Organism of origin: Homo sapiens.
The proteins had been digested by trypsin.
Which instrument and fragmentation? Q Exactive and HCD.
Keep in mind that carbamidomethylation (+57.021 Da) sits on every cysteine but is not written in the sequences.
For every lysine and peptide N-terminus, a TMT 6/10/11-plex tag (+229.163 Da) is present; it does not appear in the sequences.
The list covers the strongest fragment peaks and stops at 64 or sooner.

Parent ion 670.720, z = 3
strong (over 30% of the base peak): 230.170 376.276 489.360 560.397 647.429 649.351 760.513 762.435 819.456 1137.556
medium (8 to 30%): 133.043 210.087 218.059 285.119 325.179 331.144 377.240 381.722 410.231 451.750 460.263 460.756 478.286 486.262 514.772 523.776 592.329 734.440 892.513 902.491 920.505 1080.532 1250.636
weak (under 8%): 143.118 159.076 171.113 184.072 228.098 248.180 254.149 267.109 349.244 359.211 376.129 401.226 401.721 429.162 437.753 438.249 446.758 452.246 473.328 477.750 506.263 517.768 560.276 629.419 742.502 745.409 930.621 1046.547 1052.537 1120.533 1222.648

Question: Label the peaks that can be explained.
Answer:
  647.43 y4
  489.36 y2
  376.28 y1
  649.35 b4
  762.44 b5
  1137.56 b9
  230.17 whole tag
  560.40 y3
  819.46 b6
  760.51 y5
  734.44 a5
  920.51 b7
  902.49 b7-H2O
  592.33 b3
  1080.53 b8
  218.06 int CG
  377.24 b1
  1250.64 b10
  478.29 b2
  331.14 int CGL
  892.51 a7
  133.04 C(cam) immonium
  1222.65 a10
  159.08 int GT
  349.24 a1
  629.42 y4-H2O
  930.62 y7
  1052.54 a8
  1120.53 b9-NH3
  742.50 y5-H2O
  376.13 int GTCG
  745.41 b5-NH3
  143.12 int GL-CO
  171.11 int GL

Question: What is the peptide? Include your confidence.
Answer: FTNGLGTCGLLSALK (prob. 99%)

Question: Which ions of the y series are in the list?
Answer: y1, y2, y3, y4, y5 and y7.

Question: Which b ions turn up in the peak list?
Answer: b1, b2, b3, b4, b5, b6, b7, b8, b9 and b10.

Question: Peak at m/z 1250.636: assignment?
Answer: Peak m/z 1250.636 -> b10: the first 10 residues (FTNGLGTCGL), charge 1+.

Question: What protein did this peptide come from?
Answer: Conserved oligomeric Golgi complex subunit 7 (COG7, P83436), residues 412 to 426.